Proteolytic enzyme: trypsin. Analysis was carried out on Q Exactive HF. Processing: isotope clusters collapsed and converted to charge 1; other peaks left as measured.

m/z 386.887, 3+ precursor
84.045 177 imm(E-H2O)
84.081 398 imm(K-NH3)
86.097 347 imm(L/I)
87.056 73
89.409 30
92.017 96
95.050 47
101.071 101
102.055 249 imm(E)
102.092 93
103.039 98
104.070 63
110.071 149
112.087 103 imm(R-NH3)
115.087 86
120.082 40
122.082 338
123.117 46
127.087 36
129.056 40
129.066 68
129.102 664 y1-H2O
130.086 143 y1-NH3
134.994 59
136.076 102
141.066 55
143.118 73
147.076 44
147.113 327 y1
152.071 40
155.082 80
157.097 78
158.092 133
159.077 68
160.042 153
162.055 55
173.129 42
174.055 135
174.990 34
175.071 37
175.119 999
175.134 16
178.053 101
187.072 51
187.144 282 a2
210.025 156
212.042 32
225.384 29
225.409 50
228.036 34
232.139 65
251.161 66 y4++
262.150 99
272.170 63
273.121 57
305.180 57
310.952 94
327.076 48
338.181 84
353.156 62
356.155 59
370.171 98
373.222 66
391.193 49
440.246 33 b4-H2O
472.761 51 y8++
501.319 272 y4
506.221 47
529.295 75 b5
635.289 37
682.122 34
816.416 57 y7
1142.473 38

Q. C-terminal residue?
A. Lysine, written K.

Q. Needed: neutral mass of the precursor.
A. Computed: 1157.639 Da. Method: (m/z − 1.00728) × 3.

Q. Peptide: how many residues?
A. Its length is 10 residues.

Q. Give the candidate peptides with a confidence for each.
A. TLKDAEPTRK (prob. 0.99)

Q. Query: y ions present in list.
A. y1, y4, y7 and y8.

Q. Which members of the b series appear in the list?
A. b5.

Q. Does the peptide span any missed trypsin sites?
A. n = 2; after K3 and R9.

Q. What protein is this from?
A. Prefoldin subunit 2 (GIM4, P40005, Saccharomyces cerevisiae), residues 42 to 51.